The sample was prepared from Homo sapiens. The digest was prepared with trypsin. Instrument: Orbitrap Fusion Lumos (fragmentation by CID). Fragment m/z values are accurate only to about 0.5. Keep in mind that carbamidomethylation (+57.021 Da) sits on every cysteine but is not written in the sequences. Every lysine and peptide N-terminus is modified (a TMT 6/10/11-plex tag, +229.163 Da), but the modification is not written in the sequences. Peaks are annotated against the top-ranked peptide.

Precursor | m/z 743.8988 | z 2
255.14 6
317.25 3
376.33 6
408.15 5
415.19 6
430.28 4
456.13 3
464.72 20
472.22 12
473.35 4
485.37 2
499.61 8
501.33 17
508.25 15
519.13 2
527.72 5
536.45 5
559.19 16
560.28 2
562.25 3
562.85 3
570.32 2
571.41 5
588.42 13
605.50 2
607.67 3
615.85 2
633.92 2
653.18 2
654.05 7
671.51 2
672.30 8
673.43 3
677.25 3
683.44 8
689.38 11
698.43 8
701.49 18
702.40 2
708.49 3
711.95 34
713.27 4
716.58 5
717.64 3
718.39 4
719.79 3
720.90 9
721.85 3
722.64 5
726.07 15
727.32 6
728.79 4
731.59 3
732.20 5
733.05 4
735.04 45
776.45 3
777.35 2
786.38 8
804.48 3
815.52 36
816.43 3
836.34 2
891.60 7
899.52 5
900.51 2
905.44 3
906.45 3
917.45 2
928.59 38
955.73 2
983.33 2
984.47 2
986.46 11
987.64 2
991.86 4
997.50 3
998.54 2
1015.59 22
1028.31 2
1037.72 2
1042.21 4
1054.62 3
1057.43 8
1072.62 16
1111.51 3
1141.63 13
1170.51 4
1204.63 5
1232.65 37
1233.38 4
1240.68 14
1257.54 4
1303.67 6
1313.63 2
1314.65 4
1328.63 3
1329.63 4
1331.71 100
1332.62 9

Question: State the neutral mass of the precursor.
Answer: 1485.783 Da, calculated as (m/z − 1.00728) × 2.

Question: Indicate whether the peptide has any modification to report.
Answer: None.

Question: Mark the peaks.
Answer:
255.14: y2 +VH
415.19: y3 +C
472.22: y4 +G
559.19: y5 +S
672.30: y6 +L
786.38: y7 +N
899.52: y8 +L
986.46: y9 +S
1057.43: y10 +A
1170.51: y11 +L
317.25: b1 +S
430.28: b2 +L
501.33: b3 +A
588.42: b4 +S
701.49: b5 +L
815.52: b6 +N
928.59: b7 +L
1015.59: b8 +S
1072.62: b9 +G
1232.65: b10 +C
1331.71: b11 +V
570.32: b4-H2O
683.44: b5-H2O
997.50: b8-H2O
1054.62: b9-H2O
1313.63: b11-H2O
1314.65: b11-NH3
1204.63: a10
735.04: precursor-H2O^2
702.40: b5 isotope
816.43: b6 isotope
900.51: y8 isotope
1332.62: b11 isotope

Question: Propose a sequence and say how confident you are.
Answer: SLASLNLSGCVH - 0.99

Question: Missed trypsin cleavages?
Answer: No missed cleavages.